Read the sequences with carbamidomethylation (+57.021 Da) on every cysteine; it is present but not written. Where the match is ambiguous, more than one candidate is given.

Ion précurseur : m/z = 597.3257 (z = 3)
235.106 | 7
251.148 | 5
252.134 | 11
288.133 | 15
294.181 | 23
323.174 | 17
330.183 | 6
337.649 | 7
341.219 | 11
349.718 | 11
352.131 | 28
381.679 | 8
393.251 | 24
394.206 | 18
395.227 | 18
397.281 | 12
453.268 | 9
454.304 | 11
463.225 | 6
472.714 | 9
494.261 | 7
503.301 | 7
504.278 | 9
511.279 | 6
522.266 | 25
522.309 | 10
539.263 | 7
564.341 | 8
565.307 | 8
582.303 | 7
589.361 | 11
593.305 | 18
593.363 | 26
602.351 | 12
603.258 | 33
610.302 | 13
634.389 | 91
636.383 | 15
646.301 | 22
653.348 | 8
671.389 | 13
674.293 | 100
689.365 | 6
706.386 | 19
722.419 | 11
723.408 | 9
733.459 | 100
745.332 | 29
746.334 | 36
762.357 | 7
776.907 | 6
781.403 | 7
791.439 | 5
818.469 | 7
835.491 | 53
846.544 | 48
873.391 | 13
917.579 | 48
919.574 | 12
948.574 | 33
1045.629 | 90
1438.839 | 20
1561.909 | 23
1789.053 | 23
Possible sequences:
#1 M[Oxidation]GFPPGAAQALVLQVFK - firm
Elemental formula: C84H132N20O21S
Error: -2.5 ppm
Matched intensity: 60%
Bonds covered: 10 of 16
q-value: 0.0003
Fragment assignments:
y6: 733.46
b7: 674.29
y5: 634.39
y9: 1045.63
y8: 917.58
y7: 846.54
b6: 603.26
b8: 745.33
b3: 352.13
int(PPGAAQ): 522.27
y3: 393.25
y2: 294.18
a7: 646.30
y14: 1438.84
int(PPGAA): 394.21
b3-CH4SO: 288.13
b9: 873.39
int(ALVL): 397.28
int(PPG): 252.13
int(VLQ): 341.22
int(LVLQ): 454.30
y4-NH3: 504.28
b6-CH4SO: 539.26

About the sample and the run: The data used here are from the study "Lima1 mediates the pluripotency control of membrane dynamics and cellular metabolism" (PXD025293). The sample was sourced from Mus musculus. Cleavage enzyme: trypsin. Note that the instrument was timsTOF Pro. Fragments with a clear isotope pattern were recalculated as singly charged ions.